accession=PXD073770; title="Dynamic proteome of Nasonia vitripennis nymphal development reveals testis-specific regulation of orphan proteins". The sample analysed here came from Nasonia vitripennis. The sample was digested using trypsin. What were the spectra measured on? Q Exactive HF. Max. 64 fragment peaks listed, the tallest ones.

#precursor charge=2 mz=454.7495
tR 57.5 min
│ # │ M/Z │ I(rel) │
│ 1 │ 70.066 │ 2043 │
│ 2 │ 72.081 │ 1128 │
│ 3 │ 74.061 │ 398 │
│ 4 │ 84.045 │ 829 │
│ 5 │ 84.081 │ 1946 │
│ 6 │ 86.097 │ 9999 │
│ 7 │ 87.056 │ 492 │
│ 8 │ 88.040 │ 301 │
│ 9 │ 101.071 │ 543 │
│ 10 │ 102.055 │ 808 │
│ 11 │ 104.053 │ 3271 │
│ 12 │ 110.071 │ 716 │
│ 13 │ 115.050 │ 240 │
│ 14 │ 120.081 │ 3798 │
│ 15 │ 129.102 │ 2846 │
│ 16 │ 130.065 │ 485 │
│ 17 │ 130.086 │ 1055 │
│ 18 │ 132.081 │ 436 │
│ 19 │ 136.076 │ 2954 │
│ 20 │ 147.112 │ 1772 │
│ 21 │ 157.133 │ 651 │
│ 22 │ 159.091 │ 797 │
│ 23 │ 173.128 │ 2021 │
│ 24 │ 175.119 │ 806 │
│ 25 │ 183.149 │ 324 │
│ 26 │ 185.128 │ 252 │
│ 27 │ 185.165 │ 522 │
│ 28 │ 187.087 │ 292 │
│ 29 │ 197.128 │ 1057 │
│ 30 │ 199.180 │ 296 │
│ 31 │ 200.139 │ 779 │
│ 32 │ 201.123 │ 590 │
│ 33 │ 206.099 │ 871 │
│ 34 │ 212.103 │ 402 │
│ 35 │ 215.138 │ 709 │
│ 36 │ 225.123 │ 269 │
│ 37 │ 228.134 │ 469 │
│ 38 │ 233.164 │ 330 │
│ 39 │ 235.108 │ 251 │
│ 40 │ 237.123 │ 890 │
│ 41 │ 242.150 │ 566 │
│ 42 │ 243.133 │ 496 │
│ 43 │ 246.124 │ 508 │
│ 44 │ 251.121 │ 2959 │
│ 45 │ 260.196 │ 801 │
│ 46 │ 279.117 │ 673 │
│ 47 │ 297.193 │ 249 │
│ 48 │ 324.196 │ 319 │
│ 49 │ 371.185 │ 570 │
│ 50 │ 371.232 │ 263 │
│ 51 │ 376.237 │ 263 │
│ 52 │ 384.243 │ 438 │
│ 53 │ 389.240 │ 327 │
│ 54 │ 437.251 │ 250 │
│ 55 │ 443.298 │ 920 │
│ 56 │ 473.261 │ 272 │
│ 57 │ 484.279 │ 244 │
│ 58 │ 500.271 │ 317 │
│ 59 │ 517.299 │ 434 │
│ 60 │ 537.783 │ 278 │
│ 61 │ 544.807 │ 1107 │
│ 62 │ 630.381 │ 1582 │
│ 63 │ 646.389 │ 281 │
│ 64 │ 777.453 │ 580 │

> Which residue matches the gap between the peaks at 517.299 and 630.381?
Spacing 113.082 -> leucine or isoleucine (L/I), residue mass 113.084.

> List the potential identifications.
MFLQELK, probable, 95%

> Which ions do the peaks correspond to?
mz,ion
147.112,y1 +K
260.196,y2 +L
389.240,y3 +E
517.299,y4 +Q
630.381,y5 +L
777.453,y6 +F
279.117,b2 +MF
129.102,y1-18
130.086,y1-17
371.232,y3-18
500.271,y4-17
251.121,a2
215.138,internal EL-28
225.123,internal EL-18
242.150,internal LQ
243.133,internal EL
484.279,internal LQEL
84.045,immonium E-18
84.081,immonium K-17
86.097,immonium L/I
101.071,immonium Q
102.055,immonium E
104.053,immonium M
120.081,immonium F

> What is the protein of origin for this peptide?
Arp2/3 complex 34 kDa subunit (A0A7M6UVK4), residues 187 to 193; it is shared, with other genes numbering 2.

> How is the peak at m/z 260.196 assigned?
The ion at m/z 260.196 is y2, corresponding to the last 2 residues (LK), charge 1+.

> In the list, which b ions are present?
b2.